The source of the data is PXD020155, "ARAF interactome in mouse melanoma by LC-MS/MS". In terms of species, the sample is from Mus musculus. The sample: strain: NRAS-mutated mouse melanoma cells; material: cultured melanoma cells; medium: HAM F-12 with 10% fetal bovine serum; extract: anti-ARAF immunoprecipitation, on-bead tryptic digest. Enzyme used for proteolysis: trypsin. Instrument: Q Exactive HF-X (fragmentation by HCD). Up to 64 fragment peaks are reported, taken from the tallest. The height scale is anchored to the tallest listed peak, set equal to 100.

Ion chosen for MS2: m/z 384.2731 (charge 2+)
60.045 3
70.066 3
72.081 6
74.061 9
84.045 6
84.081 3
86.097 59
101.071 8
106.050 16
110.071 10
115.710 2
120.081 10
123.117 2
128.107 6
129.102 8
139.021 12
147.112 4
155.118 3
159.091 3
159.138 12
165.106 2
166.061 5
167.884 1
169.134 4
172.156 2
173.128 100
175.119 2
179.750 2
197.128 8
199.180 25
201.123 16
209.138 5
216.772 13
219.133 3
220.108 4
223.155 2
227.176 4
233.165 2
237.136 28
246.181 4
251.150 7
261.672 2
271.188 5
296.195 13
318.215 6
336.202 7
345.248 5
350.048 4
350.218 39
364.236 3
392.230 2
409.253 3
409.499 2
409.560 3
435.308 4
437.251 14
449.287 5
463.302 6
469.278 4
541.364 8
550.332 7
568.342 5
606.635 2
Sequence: IIPVVVK, 65% or LLPVVVK, 25%
Measured neutral mass: 766.532 Da
Assigned peaks under the best match:
147.112  y1
246.181  y2
345.248  y3
541.364  y5
271.188  y5++
227.176  b2
129.102  y1-H2O
199.180  a2
296.195  int. PVV
70.066  imm(P)
72.081  imm(V)
84.081  imm(K-NH3)
86.097  imm(L/I)